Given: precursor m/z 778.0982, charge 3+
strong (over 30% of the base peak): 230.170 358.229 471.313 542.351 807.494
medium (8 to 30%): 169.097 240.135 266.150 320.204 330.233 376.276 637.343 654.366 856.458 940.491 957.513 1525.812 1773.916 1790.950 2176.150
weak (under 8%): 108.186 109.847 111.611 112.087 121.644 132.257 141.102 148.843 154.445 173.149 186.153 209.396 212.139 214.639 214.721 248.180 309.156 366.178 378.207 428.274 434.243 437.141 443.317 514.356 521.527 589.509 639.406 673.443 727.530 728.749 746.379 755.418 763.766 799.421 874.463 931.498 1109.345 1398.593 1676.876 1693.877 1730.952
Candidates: {"[TMT6plex]-QLAPPAPAASEITTTPERPR": "99%"}
Modified residues: a TMT 6/10/11-plex tag on the N-terminus; Theoretical neutral mass: 2331.2749 Da; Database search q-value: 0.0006; Protein match: Multifunctional protein CAD (CAD, A0A8C0MFG4); Protein positions: 1819-1838; Taxon: Canis lupus; Observed mass: 2331.273 Da; Residues whose order the peaks leave open: P5-A6, P7-I12, P16-E17, R18-R20
Marked peaks:
imm. R-NH3	112.087
AP-CO internal	141.102
AP internal	169.097
y3^2	214.639
cleaved tag	230.170
APA internal	240.135
APP internal	266.150
a1	330.233
b1	358.229
y6^2	378.207
y3	428.274
PPAPA internal	434.243
a2	443.317
b2	471.313
a3	514.356
b3	542.351
y5-NH3	637.343
b4	639.406
y5	654.366
y6	755.418
b6	807.494
y7	856.458
y18^2	931.498
y8-NH3	940.491
y8	957.513
y14	1525.812
y16-NH3	1676.876
y16	1693.877
y17-NH3	1773.916
y17	1790.950

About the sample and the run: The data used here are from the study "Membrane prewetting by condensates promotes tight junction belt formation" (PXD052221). Sampled organism(s): Canis lupus familiaris. Recorded for this sample: strain: MDCK-II. Protease: trypsin. The peptides were measured on Orbitrap Fusion Lumos.